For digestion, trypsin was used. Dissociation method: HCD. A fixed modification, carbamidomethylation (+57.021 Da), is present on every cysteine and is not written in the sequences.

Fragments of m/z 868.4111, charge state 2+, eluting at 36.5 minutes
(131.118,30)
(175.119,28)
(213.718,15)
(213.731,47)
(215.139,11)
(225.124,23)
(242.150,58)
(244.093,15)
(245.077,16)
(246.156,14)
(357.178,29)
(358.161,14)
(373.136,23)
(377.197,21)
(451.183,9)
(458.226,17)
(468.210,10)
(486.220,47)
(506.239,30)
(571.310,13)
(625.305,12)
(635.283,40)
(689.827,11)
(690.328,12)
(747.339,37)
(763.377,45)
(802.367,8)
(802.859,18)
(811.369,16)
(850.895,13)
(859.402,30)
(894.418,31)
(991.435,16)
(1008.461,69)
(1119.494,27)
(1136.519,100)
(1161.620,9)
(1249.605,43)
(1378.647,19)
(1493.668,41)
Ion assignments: 175.119 = y1; 246.156 = y2; 377.197 = y3; 506.239 = y4; 635.283 = y5; 763.377 = y6; 894.418 = y7; 1008.461 = y8; 1136.519 = y9; 1249.605 = y10; 625.305 = y10(2+); 1378.647 = y11; 689.827 = y11(2+); 1493.668 = y12; 747.339 = y12(2+); 811.369 = y13(2+); 242.150 = b2; 357.178 = b3; 486.220 = b4; 991.435 = y8-17; 1119.494 = y9-17; 802.367 = y13-18(2+); 802.859 = y13-17(2+); 225.124 = b2-17; 468.210 = b4-18; 458.226 = a4; 859.402 = precursor-17(2+); 244.093 = internal QD; 245.077 = internal DE; 358.161 = internal DEI; 373.136 = internal QDE; 690.328 = y11(2+) iso1
Rank 1: LQDEIQNMKEEMAR via the M+1 peak
Chance of being right: 0.90
Competing matches: none
Molecular formula: C70H119N21O26S2 | Calculated mass: 1733.8077 Da | Matched intensity: 86% | Backbone bonds with an ion: 13 of 13 | Observed mass: 1734.808 Da (M+1 peak) | Residues the ladder does not order: none